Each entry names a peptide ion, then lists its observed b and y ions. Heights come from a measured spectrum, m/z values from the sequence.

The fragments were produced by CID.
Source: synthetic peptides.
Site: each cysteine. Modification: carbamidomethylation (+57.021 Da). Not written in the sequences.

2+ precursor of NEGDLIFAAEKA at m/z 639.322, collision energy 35
- 218.150 | 120 [y2]
- 244.093 | 180 [b2]
- 301.114 | 40 [b3]
- 318.671 | 10 [y6^2+]
- 347.193 | 140 [y3]
- 416.141 | 180 [b4]
- 418.230 | 280 [y4]
- 431.755 | 10 [y8^2+]
- 489.267 | 340 [y5]
- 529.225 | 270 [b5]
- 582.301 | 110 [y11^2+]
- 594.798 | 280 [b11^2+]
- 642.309 | 60 [b6]
- 749.419 | 529 [y7]
- 789.378 | 170 [b7]
- 860.415 | 130 [b8]
- 862.503 | 310 [y8]
- 931.452 | 140 [b9]
- 977.530 | 120 [y9]
- 1034.552 | 999 [y10]
- 1060.495 | 539 [b10]
- 1163.594 | 20 [y11]

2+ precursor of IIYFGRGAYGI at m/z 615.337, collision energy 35
- 189.123 | 70 [y2]
- 227.175 | 190 [b2]
- 318.677 | 20 [y6^2+]
- 352.187 | 150 [y3]
- 390.239 | 130 [b3]
- 420.722 | 30 [y8^2+]
- 423.224 | 30 [y4]
- 439.748 | 30 [b8^2+]
- 480.245 | 80 [y5]
- 502.253 | 799 [y9^2+]
- 521.279 | 529 [b9^2+]
- 537.307 | 150 [b4]
- 549.790 | 709 [b10^2+]
- 558.795 | 240 [y10^2+]
- 594.329 | 80 [b5]
- 636.346 | 30 [y6]
- 693.368 | 280 [y7]
- 750.430 | 60 [b6]
- 807.451 | 40 [b7]
- 840.436 | 390 [y8]
- 878.488 | 330 [b8]
- 1003.500 | 999 [y9]
- 1041.552 | 260 [b9]
- 1098.573 | 140 [b10]
- 1116.584 | 20 [y10]

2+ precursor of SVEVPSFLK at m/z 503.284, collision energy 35
- 187.108 | 250 [b2]
- 296.179 | 50 [y5^2+]
- 316.150 | 140 [b3]
- 410.234 | 60 [y7^2+]
- 415.219 | 220 [b4]
- 494.297 | 90 [y4]
- 591.350 | 400 [y5]
- 690.419 | 200 [y6]
- 819.461 | 999 [y7]
- 859.456 | 20 [b8]

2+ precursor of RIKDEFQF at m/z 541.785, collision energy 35
- 166.086 | 51 [y1]
- 257.161 | 26 [b4^2+]
- 270.192 | 230 [b2]
- 294.145 | 218 [y2]
- 395.216 | 115 [b6^2+]
- 398.287 | 166 [b3]
- 441.213 | 77 [y3]
- 459.246 | 999 [b7^2+]
- 463.735 | 77 [y7^2+]
- 513.314 | 781 [b4]
- 570.256 | 102 [y4]
- 642.357 | 410 [b5]
- 685.283 | 26 [y5]
- 789.425 | 743 [b6]
- 813.378 | 38 [y6]
- 917.484 | 90 [b7]
- 926.462 | 26 [y7]

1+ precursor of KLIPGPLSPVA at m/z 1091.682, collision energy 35
- 373.208 | 40 [y4]
- 452.323 | 160 [b4]
- 509.345 | 30 [b5]
- 583.345 | 60 [y6]
- 719.481 | 130 [b7]
- 737.419 | 999 [y8]
- 806.513 | 280 [b8]
- 850.503 | 110 [y9]
- 963.587 | 20 [y10]
- 1002.635 | 200 [b10]

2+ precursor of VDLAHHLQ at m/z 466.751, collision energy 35
- 147.076 | 120 [y1]
- 215.103 | 80 [b2]
- 260.160 | 60 [y2]
- 267.643 | 30 [y4^2+]
- 303.161 | 20 [y5^2+]
- 328.187 | 100 [b3]
- 337.174 | 20 [b6^2+]
- 359.703 | 589 [y6^2+]
- 393.716 | 70 [b7^2+]
- 397.219 | 100 [y3]
- 399.224 | 160 [b4]
- 417.217 | 999 [y7^2+]
- 534.278 | 190 [y4]
- 536.283 | 50 [b5]
- 605.315 | 200 [y5]
- 673.342 | 100 [b6]
- 718.399 | 140 [y6]
- 786.426 | 400 [b7]
- 833.426 | 60 [y7]

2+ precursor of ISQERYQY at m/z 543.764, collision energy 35
- 182.081 | 160 [y1]
- 201.123 | 80 [b2]
- 310.140 | 80 [y2]
- 329.182 | 10 [b3]
- 379.677 | 20 [y5^2+]
- 389.198 | 30 [b6^2+]
- 443.706 | 589 [y6^2+]
- 453.227 | 999 [b7^2+]
- 458.225 | 50 [b4]
- 473.203 | 80 [y3]
- 487.222 | 120 [y7^2+]
- 614.326 | 150 [b5]
- 629.304 | 100 [y4]
- 758.347 | 200 [y5]
- 777.389 | 180 [b6]
- 886.405 | 230 [y6]
- 905.448 | 410 [b7]
- 973.437 | 140 [y7]

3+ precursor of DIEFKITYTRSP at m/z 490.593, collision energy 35
- 229.118 | 160 [b2]
- 230.629 | 20 [y4^2+]
- 312.161 | 30 [y5^2+]
- 358.161 | 20 [b3]
- 359.204 | 20 [y3]
- 362.685 | 30 [y6^2+]
- 419.227 | 10 [y7^2+]
- 424.232 | 40 [b7^2+]
- 460.251 | 70 [y4]
- 483.274 | 20 [y8^2+]
- 505.229 | 10 [b4]
- 556.809 | 150 [y9^2+]
- 621.330 | 999 [y10^2+]
- 623.315 | 70 [y5]
- 677.854 | 30 [b11^2+]
- 724.362 | 10 [y6]
- 746.408 | 20 [b6]
- 847.456 | 10 [b7]

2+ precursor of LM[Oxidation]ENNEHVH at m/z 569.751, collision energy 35
- 255.145 | 118 [y2]
- 261.127 | 118 [b2]
- 318.148 | 54 [y5^2+]
- 390.169 | 215 [b3]
- 392.204 | 183 [y3]
- 439.691 | 172 [y7^2+]
- 442.682 | 129 [b7^2+]
- 492.216 | 655 [b8^2+]
- 504.212 | 193 [b4]
- 513.209 | 601 [y8^2+]
- 521.247 | 591 [y4]
- 635.290 | 193 [y5]
- 747.298 | 150 [b6]
- 749.333 | 311 [y6]
- 878.375 | 999 [y7]
- 884.357 | 54 [b7]
- 983.425 | 655 [b8]
- 1025.411 | 11 [y8]

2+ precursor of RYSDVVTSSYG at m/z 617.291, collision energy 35
- 239.103 | 222 [y2]
- 326.135 | 74 [y3]
- 360.687 | 111 [b6^2+]
- 411.211 | 111 [b7^2+]
- 413.167 | 222 [y4]
- 454.727 | 37 [b8^2+]
- 498.243 | 74 [b9^2+]
- 514.214 | 592 [y5]
- 522.231 | 222 [b4]
- 579.775 | 999 [b10^2+]
- 720.367 | 666 [b6]
- 821.415 | 370 [b7]
- 908.447 | 222 [b8]
- 995.479 | 555 [b9]